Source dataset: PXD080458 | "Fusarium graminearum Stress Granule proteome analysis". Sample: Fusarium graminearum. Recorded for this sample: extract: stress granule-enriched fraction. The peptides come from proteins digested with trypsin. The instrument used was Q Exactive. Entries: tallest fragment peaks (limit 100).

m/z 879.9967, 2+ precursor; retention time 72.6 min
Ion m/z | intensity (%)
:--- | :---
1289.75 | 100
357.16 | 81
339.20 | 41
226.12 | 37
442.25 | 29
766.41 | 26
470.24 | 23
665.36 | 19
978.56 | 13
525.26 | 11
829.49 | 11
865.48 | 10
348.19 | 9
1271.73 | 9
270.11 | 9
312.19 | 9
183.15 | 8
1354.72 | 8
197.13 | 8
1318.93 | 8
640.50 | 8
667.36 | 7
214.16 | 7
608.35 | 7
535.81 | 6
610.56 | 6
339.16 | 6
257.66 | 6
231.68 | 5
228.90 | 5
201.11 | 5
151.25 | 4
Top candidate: MPQIPITIVTGFLGSGK - near certain, 99%
Mods: none; Precursor error: +2.2 ppm; Explained intensity: 77%; Bond coverage: 8 of 16; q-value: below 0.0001; Source protein: CobW/HypB/UreG nucleotide-binding domain-containing protein (FUG_LOCUS89411, A0A2H3HSX5); Location: 1-17; Residues the ladder does not order: M1-Q3, P5-T7, F12-L13, G14-K17
Matched peaks: 201.11 a2; 226.12 int PQ; 312.19 int PIT; 339.20 int PQI; 348.19 y4; 357.16 b3; 442.25 a4; 470.24 b4; 608.35 y6; 665.36 y7; 766.41 y8; 865.48 y9; 978.56 y10; 1271.73 y13-H2O; 1289.75 y13